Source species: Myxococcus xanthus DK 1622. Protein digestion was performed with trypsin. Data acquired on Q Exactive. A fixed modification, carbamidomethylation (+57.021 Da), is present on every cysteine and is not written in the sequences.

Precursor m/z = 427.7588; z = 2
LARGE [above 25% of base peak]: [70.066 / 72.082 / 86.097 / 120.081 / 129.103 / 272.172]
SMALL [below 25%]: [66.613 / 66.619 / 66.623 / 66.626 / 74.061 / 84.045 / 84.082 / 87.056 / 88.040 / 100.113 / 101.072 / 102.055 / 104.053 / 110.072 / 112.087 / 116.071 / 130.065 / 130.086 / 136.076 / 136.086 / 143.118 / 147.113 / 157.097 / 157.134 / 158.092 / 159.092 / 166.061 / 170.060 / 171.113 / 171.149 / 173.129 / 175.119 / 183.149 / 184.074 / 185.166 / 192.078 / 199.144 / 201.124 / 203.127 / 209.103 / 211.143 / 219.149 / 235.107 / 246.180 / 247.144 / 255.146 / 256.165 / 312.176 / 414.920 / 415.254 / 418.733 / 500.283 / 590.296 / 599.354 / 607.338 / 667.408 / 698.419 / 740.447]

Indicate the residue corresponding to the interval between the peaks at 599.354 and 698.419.
gap=99.065; residue=valine (V); residue mass=99.068

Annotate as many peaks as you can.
{"175.119": "y1", "272.172": "y2", "500.283": "y4", "599.354": "y5", "698.419": "y6", "157.097": "b2", "256.165": "b3", "158.092": "y1-NH3", "255.146": "y2-NH3", "129.103": "a2", "171.149": "int. VV-CO", "199.144": "int. VV", "70.066": "imm P", "72.082": "imm V", "86.097": "imm L/I", "88.040": "imm D", "112.087": "imm R-NH3"}

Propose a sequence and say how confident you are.
GVVVLDPR [confident, 99%]

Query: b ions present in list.
b2 and b3.

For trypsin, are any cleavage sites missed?
None were missed.

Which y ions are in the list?
y1, y2, y4, y5 and y6.

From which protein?
UPF0178 protein MXAN_5526 (MXAN_5526, Q1D104), residues 86 to 93.